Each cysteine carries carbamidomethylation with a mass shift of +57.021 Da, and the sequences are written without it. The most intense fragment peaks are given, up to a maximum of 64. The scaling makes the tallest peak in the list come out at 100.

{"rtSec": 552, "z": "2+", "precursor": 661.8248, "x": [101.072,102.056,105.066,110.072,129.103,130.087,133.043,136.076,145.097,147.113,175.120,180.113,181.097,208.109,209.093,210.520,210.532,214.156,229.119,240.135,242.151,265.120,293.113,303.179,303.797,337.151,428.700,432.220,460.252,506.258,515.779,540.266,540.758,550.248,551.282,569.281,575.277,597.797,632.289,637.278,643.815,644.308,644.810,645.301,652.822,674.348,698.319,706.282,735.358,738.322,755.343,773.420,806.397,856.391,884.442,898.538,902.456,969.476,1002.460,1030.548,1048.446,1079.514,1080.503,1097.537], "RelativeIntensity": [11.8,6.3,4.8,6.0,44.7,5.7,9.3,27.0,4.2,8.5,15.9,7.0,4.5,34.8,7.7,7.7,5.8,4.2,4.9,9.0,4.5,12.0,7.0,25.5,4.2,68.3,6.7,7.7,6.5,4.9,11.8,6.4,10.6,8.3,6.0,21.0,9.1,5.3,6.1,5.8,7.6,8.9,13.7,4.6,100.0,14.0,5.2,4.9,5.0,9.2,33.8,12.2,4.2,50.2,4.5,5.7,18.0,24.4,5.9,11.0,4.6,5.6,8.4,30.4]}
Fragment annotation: {"175.12": "y1", "303.18": "y2", "432.22": "y3", "569.28": "y4", "698.32": "y5", "755.34": "y6", "856.39": "y7", "428.70": "y7^2", "969.48": "y8", "1097.54": "y9", "597.80": "y10^2", "738.32": "y6-NH3", "1079.51": "y9-H2O", "1080.50": "y9-NH3", "540.27": "y9-H2O^2", "540.76": "y9-NH3^2", "208.11": "b2-H2O", "209.09": "b2-NH3", "337.15": "b3-NH3", "551.28": "b5-NH3", "1002.46": "b9-H2O", "101.07": "a1", "652.82": "p-H2O^2", "214.16": "int. QL-CO", "242.15": "int. QL", "102.06": "E immonium", "110.07": "H immonium"}
Interpretation: QPQLTGEHEQR
Match probability: 0.99
Error: -1.8 ppm | Explained intensity: 61% | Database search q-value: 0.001 | Measured neutral mass: 1321.635 Da

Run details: The sample derives from Actinia fragacea. Experimental condition: extract: SDT buffer protein extract, trypsin digest. The proteins underwent trypsin digestion. Data were collected with HCD fragmentation on Q Exactive HF.